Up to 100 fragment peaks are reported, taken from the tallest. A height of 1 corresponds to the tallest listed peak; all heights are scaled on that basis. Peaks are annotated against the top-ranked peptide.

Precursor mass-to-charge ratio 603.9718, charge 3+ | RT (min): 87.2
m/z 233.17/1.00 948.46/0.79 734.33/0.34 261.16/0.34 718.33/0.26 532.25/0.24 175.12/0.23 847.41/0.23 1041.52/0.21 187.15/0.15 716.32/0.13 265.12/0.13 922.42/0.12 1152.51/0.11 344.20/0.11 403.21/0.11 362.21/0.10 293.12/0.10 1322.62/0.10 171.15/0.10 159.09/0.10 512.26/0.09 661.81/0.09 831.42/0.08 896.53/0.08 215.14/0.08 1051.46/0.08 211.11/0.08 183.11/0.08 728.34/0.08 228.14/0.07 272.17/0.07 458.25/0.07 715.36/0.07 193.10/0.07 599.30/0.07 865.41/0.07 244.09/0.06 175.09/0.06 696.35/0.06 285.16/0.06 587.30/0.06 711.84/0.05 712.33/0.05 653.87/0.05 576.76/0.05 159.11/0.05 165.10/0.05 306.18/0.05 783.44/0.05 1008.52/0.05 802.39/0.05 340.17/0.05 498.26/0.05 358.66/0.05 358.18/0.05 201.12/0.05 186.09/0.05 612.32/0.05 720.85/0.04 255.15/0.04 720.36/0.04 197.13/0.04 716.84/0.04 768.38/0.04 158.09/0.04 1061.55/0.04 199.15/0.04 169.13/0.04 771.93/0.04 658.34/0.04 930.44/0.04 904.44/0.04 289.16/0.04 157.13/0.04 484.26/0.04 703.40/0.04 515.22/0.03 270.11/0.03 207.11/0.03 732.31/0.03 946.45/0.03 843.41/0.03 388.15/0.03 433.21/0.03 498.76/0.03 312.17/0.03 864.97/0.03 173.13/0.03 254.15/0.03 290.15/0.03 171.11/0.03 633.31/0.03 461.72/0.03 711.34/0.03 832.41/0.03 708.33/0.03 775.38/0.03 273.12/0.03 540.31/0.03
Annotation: 158.09 -> y1-NH3, 175.12 -> y1, 233.17 -> a2, 261.16 -> b2, 285.16 -> internal VQG, 433.21 -> y6(2+), 461.72 -> y7(2+), 576.76 -> y9(2+), 599.30 -> y4, 633.31 -> y10(2+), 661.81 -> y11(2+), 716.84 -> y12-H2O(2+), 728.34 -> y5, 775.38 -> y13(2+), 865.41 -> y6, 922.42 -> y7, 1051.46 -> y8, 1152.51 -> y9, 1322.62 -> y11
Sequence: FIVQGLTEGHEYNFR (confident, 99%)
Modified residues: none
Chemical formula: C83H120N22O24
Calculated monoisotopic mass: 1808.8846 Da
Intensity explained: 30%
Cleavages seen: 10 of 14
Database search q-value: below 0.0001
Measured neutral mass: 1808.894 Da

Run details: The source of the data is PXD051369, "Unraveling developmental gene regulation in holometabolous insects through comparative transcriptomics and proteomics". The sample analysed here came from Bombyx mori. For digestion, trypsin was used. MS2 spectra: HCD, acquired on Orbitrap Exploris 480.